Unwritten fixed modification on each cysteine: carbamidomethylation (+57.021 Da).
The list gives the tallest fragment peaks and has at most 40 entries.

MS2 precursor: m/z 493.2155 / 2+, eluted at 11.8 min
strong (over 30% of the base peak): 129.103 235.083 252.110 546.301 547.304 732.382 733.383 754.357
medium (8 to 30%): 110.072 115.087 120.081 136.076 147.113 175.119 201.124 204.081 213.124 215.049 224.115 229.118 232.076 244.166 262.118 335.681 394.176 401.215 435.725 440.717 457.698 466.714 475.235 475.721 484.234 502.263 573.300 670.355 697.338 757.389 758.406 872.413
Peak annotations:
y(7)	754.36
y(1)-H2O	129.10
imm. F	120.08
y(3)	394.18
y(1)	147.11
b(2)	232.08
a(2)	204.08
y(6)	697.34
y(4)-H2O	475.24
y(8)²⁺	457.70
Likeliest peptide: ACGGFVCSK (99%)
Modified residues: only the fixed ones | Monoisotopic mass: 984.4157 Da | Mass error: +0.7 ppm | Explained intensity: 22% | Backbone bonds with an ion: 5 of 8 | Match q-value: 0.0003 | Protein: Tetraspanin-13a (tspan13a, Q6DG37) | Organism: Danio rerio | Neutral mass: 984.416 Da
Looks chimeric with: LDSPATPER (2+), giving y(1) 175.12, b(2) 229.12, y(3) 401.22, y(4) 502.26, y(5) 573.30, y(6) 670.36, y(7) 757.39, y(8) 872.41

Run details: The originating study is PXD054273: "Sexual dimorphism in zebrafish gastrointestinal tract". Biological source: Danio rerio. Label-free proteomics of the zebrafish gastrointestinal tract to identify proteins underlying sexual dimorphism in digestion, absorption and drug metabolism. Recorded for this sample: material: gastrointestinal tract. The peptides result from digestion with trypsin. Setup: Q Exactive HF, HCD.